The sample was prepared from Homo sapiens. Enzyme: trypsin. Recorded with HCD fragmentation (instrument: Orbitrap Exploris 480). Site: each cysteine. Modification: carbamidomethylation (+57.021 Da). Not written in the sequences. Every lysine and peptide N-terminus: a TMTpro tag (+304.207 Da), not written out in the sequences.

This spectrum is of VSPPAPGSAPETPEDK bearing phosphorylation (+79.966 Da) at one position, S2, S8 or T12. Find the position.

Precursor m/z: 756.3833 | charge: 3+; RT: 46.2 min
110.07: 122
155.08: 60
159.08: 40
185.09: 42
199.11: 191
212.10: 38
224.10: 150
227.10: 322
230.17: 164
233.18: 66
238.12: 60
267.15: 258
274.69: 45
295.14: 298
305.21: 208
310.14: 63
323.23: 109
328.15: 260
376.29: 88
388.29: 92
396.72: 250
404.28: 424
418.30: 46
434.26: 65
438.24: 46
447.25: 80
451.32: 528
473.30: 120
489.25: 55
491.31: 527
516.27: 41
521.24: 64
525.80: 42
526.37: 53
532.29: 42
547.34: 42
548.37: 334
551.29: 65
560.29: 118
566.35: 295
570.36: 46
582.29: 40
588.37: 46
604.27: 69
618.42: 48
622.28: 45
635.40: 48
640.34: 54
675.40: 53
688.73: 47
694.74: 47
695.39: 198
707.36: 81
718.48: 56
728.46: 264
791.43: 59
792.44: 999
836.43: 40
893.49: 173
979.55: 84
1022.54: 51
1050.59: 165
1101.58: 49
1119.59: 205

S8 is the modified position, so the peptide reads VSPPAPGS(ph)APETPEDK. Judged by y5^2+ at 447.25, y5 at 893.49 and y7 at 1119.59, the fit is to S8 and not to T12. The site that agrees with b2 at 491.31 and b3 at 588.37 is S8 and not S2.

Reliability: firm, 99%
Ions assigned: int PG 155.08, int SP 185.09, int TP 199.11, int PE 227.10, whole tag 305.21, int PET-H2O 310.14, int PET 328.15, a1 376.29, y4^2+ 396.72, b1 404.28, y5-H2O^2+ 438.24, y5^2+ 447.25, y1 451.32, b2-H2O 473.30, b2 491.31, y7-H2O^2+ 551.29, y2 566.35, b3-H2O 570.36, b3 588.37, y3 695.39, y11-H3PO4^2+ 707.36, y4 792.44, y5 893.49, b8-H3PO4 979.55, b9-H3PO4 1050.59, y7-H2O 1101.58, y7 1119.59